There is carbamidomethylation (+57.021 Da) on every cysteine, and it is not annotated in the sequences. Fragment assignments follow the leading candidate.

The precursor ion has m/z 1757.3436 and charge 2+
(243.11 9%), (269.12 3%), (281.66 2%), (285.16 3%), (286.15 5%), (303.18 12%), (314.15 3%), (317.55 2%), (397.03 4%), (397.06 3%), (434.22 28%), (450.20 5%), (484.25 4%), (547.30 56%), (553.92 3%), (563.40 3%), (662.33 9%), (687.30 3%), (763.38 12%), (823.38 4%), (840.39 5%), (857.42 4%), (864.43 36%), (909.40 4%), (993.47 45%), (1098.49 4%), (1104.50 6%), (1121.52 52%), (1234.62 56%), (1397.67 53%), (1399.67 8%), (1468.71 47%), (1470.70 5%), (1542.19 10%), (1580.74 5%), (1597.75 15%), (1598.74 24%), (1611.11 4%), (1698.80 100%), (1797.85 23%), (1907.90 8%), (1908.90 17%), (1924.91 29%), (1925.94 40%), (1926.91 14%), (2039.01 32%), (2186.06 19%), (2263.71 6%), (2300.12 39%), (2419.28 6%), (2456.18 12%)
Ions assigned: 243.11 (int(NQ)), 285.16 (b3), 286.15 (y2-NH3), 303.18 (y2), 314.15 (int(NQA)), 434.22 (y3), 484.25 (b5), 547.30 (y4), 662.33 (y5), 763.38 (y6), 840.39 (b9-NH3), 857.42 (b9), 864.43 (y7), 993.47 (y8), 1098.49 (b12-NH3), 1104.50 (y9-NH3), 1121.52 (y9), 1234.62 (y10), 1397.67 (y11), 1468.71 (y12), 1580.74 (y13-NH3), 1597.75 (y13), 1698.80 (y14), 1797.85 (y15), 1907.90 (y16-H2O), 1908.90 (y16-NH3), 1925.94 (y16), 2039.01 (y17), 2186.06 (y18), 2300.12 (y19)
Proposed sequence: GLNQASTNASNGVNFIQVTEAYLQETTDIMQR, 0.99
PTMs: none; Formula: C148H237N43O54S; Theoretical neutral mass: 3512.6842 Da; Precursor error: -3.3 ppm; Bonds covered: 21 of 31; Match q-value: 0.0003; Source protein: Flagellin (flaB, A0A0B7GSK7); Neutral mass: 3512.673 Da; Residues the ladder does not order: G1-N3, Q4-A5, S6-A9, S10-V13, Q31-R32

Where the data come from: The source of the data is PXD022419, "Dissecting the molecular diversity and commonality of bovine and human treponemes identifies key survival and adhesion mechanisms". Conditions of this sample: organism: Treponema phagedenis; material: cell pellet. Cleaved with trypsin. Spectra were acquired on Q Exactive.